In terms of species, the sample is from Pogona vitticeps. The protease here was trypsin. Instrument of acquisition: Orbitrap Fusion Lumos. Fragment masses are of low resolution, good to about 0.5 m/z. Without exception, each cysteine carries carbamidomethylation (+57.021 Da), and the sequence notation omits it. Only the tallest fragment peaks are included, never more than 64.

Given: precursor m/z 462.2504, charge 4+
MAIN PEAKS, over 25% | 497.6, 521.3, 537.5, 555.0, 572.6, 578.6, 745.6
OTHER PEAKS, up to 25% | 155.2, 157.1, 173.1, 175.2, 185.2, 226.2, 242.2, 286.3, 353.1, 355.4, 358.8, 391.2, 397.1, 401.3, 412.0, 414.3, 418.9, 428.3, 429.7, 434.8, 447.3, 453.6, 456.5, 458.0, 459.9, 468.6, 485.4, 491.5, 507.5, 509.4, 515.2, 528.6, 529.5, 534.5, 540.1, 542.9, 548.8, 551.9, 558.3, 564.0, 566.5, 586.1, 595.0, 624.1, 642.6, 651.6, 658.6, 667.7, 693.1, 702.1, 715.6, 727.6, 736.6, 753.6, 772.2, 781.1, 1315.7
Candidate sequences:
1. LATASTIDHARHGSPRR - 0.99
PTMs: none | Calculated mass: 1844.9718 Da | Precursor mass error: +0.4 ppm | Explained intensity: 80% | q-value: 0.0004 | Precursor neutral mass: 1844.972 Da
Assignments:
* 157.1 = a2+ or y1-H2O+
* 175.2 = y1+
* 185.2 = b2+
* 286.3 = b3+
* 355.4 = y6++
* 358.8 = y9+++
* 397.1 = y10+++
* 428.3 = y3+
* 434.8 = y11+++
* 458.0 = parent-H2O++++
* 459.9 = y8-H2O++
* 468.6 = y12+++ or y8++
* 491.5 = b10++
* 497.6 = y13+++
* 515.2 = y4+
* 521.3 = y14+++
* 528.6 = y9-H2O++ or y9-NH3++
* 537.5 = y9++
* 548.8 = y15-H2O+++
* 555.0 = y15+++
* 558.3 = b16+++
* 572.6 = y5+ or y16-H2O+++
* 578.6 = y16+++
* 595.0 = y10++
* 651.6 = y11++
* 702.1 = y12++
* 736.6 = y13-H2O++
* 745.6 = y13++
* 772.2 = y14-H2O++
* 781.1 = y14++